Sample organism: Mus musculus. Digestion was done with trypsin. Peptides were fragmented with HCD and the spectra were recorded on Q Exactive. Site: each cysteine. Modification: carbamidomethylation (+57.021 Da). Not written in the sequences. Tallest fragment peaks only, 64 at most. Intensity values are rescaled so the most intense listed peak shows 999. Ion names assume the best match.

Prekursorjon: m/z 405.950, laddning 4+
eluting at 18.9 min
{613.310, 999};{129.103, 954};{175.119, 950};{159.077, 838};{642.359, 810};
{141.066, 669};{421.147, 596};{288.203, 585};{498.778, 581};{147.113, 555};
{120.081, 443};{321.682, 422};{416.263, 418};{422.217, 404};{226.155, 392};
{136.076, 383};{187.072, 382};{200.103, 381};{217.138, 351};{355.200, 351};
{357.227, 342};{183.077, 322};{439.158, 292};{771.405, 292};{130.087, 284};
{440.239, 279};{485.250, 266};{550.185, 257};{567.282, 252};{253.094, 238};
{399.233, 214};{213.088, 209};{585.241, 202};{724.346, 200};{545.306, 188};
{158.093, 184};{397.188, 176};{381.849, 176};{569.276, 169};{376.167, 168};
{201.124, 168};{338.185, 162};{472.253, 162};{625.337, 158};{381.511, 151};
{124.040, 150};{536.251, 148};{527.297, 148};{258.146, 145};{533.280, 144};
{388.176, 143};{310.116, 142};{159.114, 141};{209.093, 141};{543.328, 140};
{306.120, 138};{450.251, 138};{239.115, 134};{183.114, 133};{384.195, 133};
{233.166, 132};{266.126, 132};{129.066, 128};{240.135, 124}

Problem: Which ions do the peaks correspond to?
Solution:
175.119: y1
288.203: y2
416.263: y3
545.306: y4
642.359: y5
321.682: y5 2+
771.405: y6
450.251: y7 2+
498.778: y8 2+
187.072: b2
158.093: y1-NH3
399.233: y3-NH3
527.297: y4-H2O
625.337: y5-NH3
159.077: a2
310.116: int GHD
355.200: int PKE
439.158: int EGHD

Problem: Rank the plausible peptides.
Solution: GEEGHDPKEPEQLR
Estimated confidence: 99%
Could also be: nothing close

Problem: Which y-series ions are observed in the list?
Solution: y1, y2, y3, y4, y5, y6, y7 and y8.

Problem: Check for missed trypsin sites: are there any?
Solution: 1, after K8.

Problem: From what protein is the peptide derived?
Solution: Heterogeneous nuclear ribonucleoprotein A3 (Hnrnpa3, Q8BG05), residues 22 to 35.

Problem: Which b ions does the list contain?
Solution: b2.